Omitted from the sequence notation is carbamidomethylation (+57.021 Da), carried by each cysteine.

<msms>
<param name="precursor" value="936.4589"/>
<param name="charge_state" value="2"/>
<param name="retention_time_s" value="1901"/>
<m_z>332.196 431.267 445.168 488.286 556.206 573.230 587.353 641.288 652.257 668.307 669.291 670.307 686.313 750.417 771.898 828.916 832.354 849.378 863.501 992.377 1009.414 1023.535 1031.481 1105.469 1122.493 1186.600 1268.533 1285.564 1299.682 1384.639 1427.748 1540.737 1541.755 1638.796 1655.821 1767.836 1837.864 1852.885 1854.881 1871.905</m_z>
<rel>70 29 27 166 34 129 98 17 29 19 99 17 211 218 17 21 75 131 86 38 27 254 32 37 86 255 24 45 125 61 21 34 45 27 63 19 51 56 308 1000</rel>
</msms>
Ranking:
1) DTNNQLYCIYVGVGQK, probability 99%
Molecular formula: C81H126N22O27S
Calculated monoisotopic mass: 1870.8883 Da
Error: +8.0 ppm
Matched intensity: 85%
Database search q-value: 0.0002
Source protein: ATP synthase subunit alpha (atp1, A0A222AK68)
Stretches of unproven order: D1-T2, G14-K16
Labelled peaks: {"y3": 332.196, "y4": 431.267, "b4": 445.168, "y5": 488.286, "b5-NH3": 556.206, "b5": 573.230, "y6": 587.353, "b6-H2O": 668.307, "b6-NH3": 669.291, "b6": 686.313, "y7": 750.417, "b7-NH3": 832.354, "b7": 849.378, "y8": 863.501, "b8-NH3": 992.377, "b8": 1009.414, "y9": 1023.535, "b9-NH3": 1105.469, "b9": 1122.493, "y10": 1186.600, "b10-NH3": 1268.533, "b10": 1285.564, "y11": 1299.682, "b11": 1384.639, "y12": 1427.748, "b13": 1540.737, "y14-NH3": 1638.796, "y14": 1655.821, "p": 1871.905}

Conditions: This one is from Phytophthora nicotianae. Conditions of this sample: material: zoospore flagella membrane fraction; time: zoospore stage; medium: V8 liquid medium, then 2% water agar for 7 days, zoospores released in water; extract: membrane-enriched (Mem-PER), SDS-PAGE gel band in-gel tryptic digest. The digestion used trypsin. The mass spectrometer was timsTOF Pro.